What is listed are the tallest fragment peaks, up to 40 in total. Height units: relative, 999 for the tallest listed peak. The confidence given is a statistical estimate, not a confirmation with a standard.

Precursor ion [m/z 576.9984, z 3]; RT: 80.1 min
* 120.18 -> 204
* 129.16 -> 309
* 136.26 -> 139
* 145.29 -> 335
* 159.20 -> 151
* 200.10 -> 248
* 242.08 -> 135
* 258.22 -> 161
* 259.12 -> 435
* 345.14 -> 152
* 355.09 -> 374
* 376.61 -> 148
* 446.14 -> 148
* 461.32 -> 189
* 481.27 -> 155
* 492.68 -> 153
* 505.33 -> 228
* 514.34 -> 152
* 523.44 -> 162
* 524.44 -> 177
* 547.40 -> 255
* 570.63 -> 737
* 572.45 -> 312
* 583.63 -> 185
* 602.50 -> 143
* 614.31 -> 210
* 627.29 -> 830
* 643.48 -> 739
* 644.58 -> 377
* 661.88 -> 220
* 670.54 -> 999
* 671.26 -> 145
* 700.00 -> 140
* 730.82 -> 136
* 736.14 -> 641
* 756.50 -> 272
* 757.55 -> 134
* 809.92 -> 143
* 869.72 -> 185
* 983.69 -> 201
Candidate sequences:
1. SGNMSLGVNLLAGLVRK - almost certain
Chemical formula: C74H133N23O22S
Calculated monoisotopic mass: 1727.9716 Da
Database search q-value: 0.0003
From protein: 4-hydroxy-tetrahydrodipicolinate reductase (dapB, A0A1S1P516)
Residues: 121-137
Species: Methylorubrum extorquens
Order not shown by the fragments: S1-G2, G7-V8, L14-K17
Interpreted peaks: 129.16 [y1-H2O]; 145.29 [b2]; 242.08 [b3-NH3]; 258.22 [y4 2+]; 259.12 [b3]; 492.68 [y9 2+]; 570.63 [y11 2+]; 572.45 [y5]; 627.29 [y12 2+]; 643.48 [y6]; 644.58 [y6 isotope]; 670.54 [y13 2+]; 736.14 [y14 2+]; 756.50 [y7]; 757.55 [y7 isotope]; 869.72 [y8]; 983.69 [y9]

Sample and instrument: The sample comes from Methylorubrum extorquens PA1. Sample details: strain: PA1; material: bacterial cells. The peptides result from digestion with trypsin. Acquisition details: instrument Orbitrap Fusion, fragmentation HCD. Low-resolution MS/MS; allow 0.5 m/z on fragment masses.